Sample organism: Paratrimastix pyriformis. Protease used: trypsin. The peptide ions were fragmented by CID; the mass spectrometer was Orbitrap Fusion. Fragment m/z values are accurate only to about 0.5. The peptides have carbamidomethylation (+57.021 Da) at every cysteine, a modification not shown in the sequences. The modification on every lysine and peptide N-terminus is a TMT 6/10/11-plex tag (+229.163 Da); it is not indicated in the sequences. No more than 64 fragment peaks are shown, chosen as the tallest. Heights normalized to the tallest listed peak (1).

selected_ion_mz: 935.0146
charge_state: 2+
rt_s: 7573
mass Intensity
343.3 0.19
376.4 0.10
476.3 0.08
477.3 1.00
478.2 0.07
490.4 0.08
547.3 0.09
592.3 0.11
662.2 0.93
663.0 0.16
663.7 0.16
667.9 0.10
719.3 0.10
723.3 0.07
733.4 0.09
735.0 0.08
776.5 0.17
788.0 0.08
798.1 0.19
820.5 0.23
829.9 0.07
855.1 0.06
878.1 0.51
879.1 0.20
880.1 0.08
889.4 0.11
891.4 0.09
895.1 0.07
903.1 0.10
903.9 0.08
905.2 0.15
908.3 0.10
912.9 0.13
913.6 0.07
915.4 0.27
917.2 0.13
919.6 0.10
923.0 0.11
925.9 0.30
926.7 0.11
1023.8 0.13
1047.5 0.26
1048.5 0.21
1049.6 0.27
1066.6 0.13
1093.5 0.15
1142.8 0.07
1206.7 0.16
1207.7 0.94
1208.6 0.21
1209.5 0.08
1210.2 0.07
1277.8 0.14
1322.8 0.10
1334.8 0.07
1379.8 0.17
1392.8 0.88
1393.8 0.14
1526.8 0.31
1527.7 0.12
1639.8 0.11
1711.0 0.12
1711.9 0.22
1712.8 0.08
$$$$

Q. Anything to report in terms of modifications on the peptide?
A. No, none.

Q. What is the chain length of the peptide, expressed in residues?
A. The peptide has 13 residues.

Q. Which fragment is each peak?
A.
mz,ion
376.4,y1+ +K
477.3,y2+ +T
592.3,y3+ +D
776.5,y5+ +LA
1049.6,y7+ +LC
1207.7,y9+ +GT
1322.8,y10+ +D
662.2,y10++
1379.8,y11+ +G
1526.8,y12+ +F
343.3,b1+ +I
490.4,b2+ +F
547.3,b3+ +G
820.5,b6+ +DGT
1093.5,b8+ +LC
1206.7,b9+ +L
1277.8,b10+ +A
1392.8,b11+ +D
919.6,y6-NH3+
925.9,prec-H2O++
478.2,y2+ M+1
1208.6,y9+ M+1
1393.8,b11+ M+1
1527.7,y12+ M+1

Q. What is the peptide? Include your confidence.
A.
- IFGDGTLCLADTK (99%)

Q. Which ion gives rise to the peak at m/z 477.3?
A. m/z 477.3 represents y2+, namely the last 2 residues (TK), charge 1+.

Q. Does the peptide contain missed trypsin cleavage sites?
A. No.